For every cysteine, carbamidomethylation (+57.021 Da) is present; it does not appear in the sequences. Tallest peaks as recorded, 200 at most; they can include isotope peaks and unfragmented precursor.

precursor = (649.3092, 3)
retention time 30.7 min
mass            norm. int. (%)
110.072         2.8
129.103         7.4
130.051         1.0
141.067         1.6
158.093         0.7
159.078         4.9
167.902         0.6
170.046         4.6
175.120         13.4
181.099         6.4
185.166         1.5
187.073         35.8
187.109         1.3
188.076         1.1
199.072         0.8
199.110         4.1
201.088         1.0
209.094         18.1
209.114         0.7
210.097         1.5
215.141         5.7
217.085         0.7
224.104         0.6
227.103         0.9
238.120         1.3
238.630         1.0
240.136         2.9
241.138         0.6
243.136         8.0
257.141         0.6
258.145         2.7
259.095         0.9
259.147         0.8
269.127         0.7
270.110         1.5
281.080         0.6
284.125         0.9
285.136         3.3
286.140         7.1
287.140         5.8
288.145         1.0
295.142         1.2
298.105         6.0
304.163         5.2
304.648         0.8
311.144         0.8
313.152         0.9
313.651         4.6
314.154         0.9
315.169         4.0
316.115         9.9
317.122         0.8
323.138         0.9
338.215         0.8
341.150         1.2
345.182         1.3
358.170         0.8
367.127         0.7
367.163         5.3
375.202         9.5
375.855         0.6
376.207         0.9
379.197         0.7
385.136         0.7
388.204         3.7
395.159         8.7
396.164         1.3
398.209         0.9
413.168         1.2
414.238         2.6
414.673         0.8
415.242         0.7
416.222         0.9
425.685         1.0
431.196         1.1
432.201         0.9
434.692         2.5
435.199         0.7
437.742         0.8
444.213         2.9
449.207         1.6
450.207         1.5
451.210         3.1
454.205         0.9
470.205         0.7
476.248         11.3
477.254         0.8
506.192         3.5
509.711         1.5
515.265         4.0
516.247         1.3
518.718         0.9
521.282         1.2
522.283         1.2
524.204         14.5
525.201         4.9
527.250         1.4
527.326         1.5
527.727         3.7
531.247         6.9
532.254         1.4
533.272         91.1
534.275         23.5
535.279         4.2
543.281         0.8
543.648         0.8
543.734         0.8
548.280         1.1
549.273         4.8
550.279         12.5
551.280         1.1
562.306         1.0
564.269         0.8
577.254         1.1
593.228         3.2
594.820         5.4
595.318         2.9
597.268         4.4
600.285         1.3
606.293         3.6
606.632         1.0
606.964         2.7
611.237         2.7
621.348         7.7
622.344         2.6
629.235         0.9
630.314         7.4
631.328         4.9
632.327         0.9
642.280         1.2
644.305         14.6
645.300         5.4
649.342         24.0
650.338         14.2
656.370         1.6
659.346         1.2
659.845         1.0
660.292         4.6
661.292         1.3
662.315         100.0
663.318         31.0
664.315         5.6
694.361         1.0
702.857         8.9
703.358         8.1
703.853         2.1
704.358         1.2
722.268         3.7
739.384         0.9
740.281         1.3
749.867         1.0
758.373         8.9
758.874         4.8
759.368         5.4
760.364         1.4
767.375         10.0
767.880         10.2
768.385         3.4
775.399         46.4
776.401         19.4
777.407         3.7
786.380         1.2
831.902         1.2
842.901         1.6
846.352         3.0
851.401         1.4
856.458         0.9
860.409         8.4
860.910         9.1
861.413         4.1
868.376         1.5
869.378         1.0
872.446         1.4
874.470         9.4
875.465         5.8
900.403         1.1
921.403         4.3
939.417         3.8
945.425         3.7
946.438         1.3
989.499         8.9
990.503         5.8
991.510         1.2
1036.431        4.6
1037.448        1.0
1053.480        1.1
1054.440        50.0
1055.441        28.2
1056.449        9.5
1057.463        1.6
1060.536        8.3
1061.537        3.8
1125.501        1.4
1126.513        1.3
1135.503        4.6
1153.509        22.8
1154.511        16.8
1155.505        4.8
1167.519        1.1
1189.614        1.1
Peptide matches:
1) EPGEESQ[+0.9840]KADVLEGTAER 99%
Calculated mass: 1944.8912 Da; Backbone bonds with an ion: 17 of 17; Taxon: Homo sapiens; Order taken from the database: none
Fragment ions: 141.067 int GT-H2O, 158.093 y1-NH3, 159.078 int GT, 175.120 y1, 187.073 int GE, 188.076 int GE iso1, 199.072 int ES-H2O, 199.110 a2, 201.088 int AE, 209.094 b2-H2O, 210.097 b2-H2O iso1, 215.141 int LE-CO, 217.085 int ES, 227.103 b2, 238.630 y4++, 243.136 int LE, 258.145 int Q[+0.9840]K, 259.095 int EE, 259.147 int Q[+0.9840]K iso1, 284.125 b3, 286.140 int ADV, 287.140 y2-NH3, 288.145 y2-NH3 iso1, 298.105 int GEE-H2O, 304.163 y2, 315.169 int KAD, 316.115 int GEE, 317.122 int GEE iso1, 345.182 int SQ[+0.9840]K, 375.202 y3, 376.207 y3 iso1, 379.197 y7-H2O++, 388.204 y7++, 395.159 b4-H2O, 396.164 b4-H2O iso1, 413.168 b4, 414.238 int KADV, 415.242 int KADV iso1, 434.692 b8-H2O++, 437.742 y8++, 444.213 int Q[+0.9840]KAD, 470.205 b9-H2O++, 476.248 y4, 477.254 y4 iso1, 515.265 y5-H2O, 516.247 y5-NH3, 524.204 b5-H2O, 527.727 b10-H2O++, 533.272 y5, 534.275 y5 iso1, 535.279 y5 iso2, 577.254 b11-H2O++, 594.820 y11++, 595.318 y11++ iso1, 606.293 y17+++, 606.632 y17+++ iso1, 611.237 b6-H2O, 644.305 y6-H2O, 659.346 y12++, 659.845 y12++ iso1, 662.315 y6, 663.318 y6 iso1, 664.315 y6 iso2, 702.857 y13++, 703.358 y13++ iso1, 740.281 b7-H2O, 758.373 y7-NH3, 767.375 y14++, 767.880 y14++ iso1, 768.385 y14++ iso2, 775.399 y7, 776.401 y7 iso1, 777.407 y7 iso2, 831.902 y15++, 851.401 y16-H2O++, 856.458 y8-H2O, 860.409 y16++, 860.910 y16++ iso1, 861.413 y16++ iso2, 868.376 b8-H2O, 869.378 b8-H2O iso1, 874.470 y8, 939.417 b9-H2O, 989.499 y9, 990.503 y9 iso1, 991.510 y9 iso2, 1054.440 b10-H2O, 1055.441 b10-H2O iso1, 1056.449 b10-H2O iso2, 1060.536 y10, 1061.537 y10 iso1, 1153.509 b11-H2O, 1154.511 b11-H2O iso1, 1155.505 b11-H2O iso2

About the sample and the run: The analysed material came from Homo sapiens. Protein cleavage by trypsin. These are HCD spectra.